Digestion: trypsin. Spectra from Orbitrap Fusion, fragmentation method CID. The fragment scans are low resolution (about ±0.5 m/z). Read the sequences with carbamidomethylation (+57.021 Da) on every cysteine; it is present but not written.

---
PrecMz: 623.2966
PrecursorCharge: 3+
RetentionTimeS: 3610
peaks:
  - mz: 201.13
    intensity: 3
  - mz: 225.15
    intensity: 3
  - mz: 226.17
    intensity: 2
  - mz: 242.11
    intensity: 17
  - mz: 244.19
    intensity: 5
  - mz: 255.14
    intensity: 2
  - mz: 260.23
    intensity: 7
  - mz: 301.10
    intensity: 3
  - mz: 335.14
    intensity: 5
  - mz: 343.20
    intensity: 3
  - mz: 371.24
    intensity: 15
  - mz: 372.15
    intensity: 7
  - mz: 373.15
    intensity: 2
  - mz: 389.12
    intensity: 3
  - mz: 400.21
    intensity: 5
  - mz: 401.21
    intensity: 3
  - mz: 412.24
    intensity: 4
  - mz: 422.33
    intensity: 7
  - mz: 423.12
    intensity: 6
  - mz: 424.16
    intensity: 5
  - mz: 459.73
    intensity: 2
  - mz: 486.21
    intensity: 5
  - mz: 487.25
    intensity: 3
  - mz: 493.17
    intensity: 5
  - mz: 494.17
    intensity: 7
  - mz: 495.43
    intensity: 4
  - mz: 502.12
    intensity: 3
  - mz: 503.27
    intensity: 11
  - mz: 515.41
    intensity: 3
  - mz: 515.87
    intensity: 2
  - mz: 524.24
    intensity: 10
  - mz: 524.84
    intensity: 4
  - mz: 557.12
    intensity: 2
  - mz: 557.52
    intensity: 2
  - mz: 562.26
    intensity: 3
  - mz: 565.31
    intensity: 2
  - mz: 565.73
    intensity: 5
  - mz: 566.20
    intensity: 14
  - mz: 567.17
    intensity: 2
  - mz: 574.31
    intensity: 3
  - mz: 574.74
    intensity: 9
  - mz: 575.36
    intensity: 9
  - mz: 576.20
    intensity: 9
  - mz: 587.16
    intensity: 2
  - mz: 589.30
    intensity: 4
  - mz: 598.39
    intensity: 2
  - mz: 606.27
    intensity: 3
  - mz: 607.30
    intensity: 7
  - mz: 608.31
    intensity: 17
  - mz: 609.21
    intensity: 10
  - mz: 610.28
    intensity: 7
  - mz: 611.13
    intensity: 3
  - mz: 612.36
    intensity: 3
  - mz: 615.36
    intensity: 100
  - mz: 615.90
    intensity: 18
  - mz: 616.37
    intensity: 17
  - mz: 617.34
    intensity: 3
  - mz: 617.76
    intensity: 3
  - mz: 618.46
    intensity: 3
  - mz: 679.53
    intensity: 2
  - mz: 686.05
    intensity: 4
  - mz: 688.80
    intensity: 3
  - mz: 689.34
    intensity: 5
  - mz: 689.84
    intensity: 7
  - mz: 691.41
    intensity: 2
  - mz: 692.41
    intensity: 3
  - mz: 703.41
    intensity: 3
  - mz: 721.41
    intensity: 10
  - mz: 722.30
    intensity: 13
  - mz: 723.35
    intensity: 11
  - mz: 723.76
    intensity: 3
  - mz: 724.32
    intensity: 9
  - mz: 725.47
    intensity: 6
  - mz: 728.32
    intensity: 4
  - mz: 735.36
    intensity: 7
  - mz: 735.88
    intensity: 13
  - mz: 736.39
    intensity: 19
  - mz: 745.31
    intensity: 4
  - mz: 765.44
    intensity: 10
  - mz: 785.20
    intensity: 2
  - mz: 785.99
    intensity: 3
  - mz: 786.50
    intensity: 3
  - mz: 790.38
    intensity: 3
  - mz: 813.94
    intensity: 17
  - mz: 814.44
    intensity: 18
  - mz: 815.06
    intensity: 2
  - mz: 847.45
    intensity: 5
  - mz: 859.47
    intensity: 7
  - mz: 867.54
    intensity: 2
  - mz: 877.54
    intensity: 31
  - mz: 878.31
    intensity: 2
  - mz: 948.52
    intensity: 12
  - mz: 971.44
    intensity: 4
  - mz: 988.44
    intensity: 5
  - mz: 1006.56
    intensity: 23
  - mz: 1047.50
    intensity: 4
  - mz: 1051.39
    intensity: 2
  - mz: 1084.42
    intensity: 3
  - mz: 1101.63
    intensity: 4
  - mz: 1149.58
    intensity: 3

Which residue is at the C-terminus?
Residue: arginine (R).

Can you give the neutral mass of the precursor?
Using (m/z − 1.00728) × 3, the mass is 1866.868 Da.

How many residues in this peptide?
16 residues long.

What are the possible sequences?
IKNDDPTYTVLDASCR 0.99

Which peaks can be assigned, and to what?
y15++ (877.54) | y14++ (813.94) | b2 (242.11) | y5 (608.31) | y6 (721.41) | b10++ (574.74) | y3 (422.33) | y4 (493.17) | y2 (335.14)

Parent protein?
Uncharacterized protein (AB1Y20_004064, A0AB34J6S8), residues 56 to 71.

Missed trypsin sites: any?
It contains 1, located after K2.

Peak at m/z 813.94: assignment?
Peak m/z 813.94 -> y14++: the last 14 residues (NDDPTYTVLDASCR), charge 2+.